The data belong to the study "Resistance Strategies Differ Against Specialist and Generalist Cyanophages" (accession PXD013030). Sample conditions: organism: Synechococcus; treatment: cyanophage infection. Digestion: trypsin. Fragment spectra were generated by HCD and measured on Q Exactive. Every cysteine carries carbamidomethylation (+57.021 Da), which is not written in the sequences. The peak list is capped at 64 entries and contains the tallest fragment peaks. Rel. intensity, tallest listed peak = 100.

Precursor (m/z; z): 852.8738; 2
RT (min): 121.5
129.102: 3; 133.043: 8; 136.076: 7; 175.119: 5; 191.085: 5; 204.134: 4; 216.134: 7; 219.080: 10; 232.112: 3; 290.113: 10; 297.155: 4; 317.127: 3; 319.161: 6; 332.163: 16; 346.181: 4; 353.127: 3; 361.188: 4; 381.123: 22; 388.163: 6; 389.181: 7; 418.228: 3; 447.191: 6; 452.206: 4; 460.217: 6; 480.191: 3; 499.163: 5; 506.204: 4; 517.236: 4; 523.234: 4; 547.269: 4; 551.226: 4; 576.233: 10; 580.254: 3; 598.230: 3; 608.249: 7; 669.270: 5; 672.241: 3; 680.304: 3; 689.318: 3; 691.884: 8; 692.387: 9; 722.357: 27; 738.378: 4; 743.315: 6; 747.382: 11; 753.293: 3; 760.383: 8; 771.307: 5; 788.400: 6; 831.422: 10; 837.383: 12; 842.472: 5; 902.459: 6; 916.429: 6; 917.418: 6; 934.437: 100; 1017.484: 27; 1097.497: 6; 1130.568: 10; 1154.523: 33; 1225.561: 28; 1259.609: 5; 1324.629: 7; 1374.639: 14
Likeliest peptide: YGCVAGYPN[Deamidated]GTFAGNR
Reliability: 0.99
Modified residues: deamidation on N9
Molecular formula: C74H105N21O24S
Calculated monoisotopic mass: 1703.7362 Da
Precursor mass error: -1.9 ppm
Share of listed intensity explained: 56%
Backbone bonds with an ion: 9 of 15
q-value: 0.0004
Residues whose order the peaks leave open: Y1-C3, G10-A13, G14-N15
Peak assignments:
129.102: 3 = none; 133.043: 8 = imm. C(cam); 136.076: 7 = imm. Y; 175.119: 5 = y1; 191.085: 5 = none; 204.134: 4 = none; 216.134: 7 = none; 219.080: 10 = none; 232.112: 3 = none; 290.113: 10 = none; 297.155: 4 = none; 317.127: 3 = internal GCV; 319.161: 6 = none; 332.163: 16 = none; 346.181: 4 = y3; 353.127: 3 = a3; 361.188: 4 = none; 381.123: 22 = b3; 388.163: 6 = internal GCVA; 389.181: 7 = internal AGYP; 418.228: 3 = none; 447.191: 6 = none; 452.206: 4 = none; 460.217: 6 = none; 480.191: 3 = b4; 499.163: 5 = none; 506.204: 4 = none; 517.236: 4 = none; 523.234: 4 = a5; 547.269: 4 = none; 551.226: 4 = b5; 576.233: 10 = none; 580.254: 3 = a6; 598.230: 3 = none; 608.249: 7 = b6; 669.270: 5 = none; 672.241: 3 = none; 680.304: 3 = none; 689.318: 3 = none; 691.884: 8 = none; 692.387: 9 = none; 722.357: 27 = y7; 738.378: 4 = none; 743.315: 6 = a7; 747.382: 11 = none; 753.293: 3 = none; 760.383: 8 = none; 771.307: 5 = b7; 788.400: 6 = none; 831.422: 10 = none; 837.383: 12 = y8; 842.472: 5 = none; 902.459: 6 = none; 916.429: 6 = y9-H2O; 917.418: 6 = y9-NH3; 934.437: 100 = y9; 1017.484: 27 = none; 1097.497: 6 = y10; 1130.568: 10 = none; 1154.523: 33 = y11; 1225.561: 28 = y12; 1259.609: 5 = none; 1324.629: 7 = y13; 1374.639: 14 = none